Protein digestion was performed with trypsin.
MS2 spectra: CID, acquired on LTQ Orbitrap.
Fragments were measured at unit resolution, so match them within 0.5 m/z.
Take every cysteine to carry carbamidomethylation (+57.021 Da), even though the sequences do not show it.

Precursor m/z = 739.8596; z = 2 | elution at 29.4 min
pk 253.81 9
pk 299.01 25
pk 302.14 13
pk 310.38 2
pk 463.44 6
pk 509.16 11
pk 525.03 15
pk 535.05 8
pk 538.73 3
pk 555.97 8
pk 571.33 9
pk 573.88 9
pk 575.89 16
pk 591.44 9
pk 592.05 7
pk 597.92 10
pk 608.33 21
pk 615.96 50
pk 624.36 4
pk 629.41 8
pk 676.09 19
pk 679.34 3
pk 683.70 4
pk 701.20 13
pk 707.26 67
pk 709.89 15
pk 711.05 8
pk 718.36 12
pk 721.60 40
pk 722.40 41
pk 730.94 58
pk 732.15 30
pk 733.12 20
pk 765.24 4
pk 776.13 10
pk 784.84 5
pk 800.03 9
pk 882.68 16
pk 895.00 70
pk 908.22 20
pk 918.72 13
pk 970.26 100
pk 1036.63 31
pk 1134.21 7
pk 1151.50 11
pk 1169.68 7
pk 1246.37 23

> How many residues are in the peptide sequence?
The peptide has 13 residues.

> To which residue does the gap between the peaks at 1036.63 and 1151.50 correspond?
Difference 114.87, in line with aspartate (D) (residue mass 115.03).

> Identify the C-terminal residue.
Y, tyrosine.

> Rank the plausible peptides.
1. VDIDQTQGLAQQY: 0.98

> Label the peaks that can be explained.
* 970.26 = b9
* 730.94 = precursor-H2O++
* 1036.63 = y9
* 908.22 = y8
* 1151.50 = y10
* 509.16 = y4
* 571.33 = b5
* 1169.68 = b11
* 679.34 = y6

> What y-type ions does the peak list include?
y4, y6, y8, y9 and y10.

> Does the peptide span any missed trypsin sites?
Zero missed sites.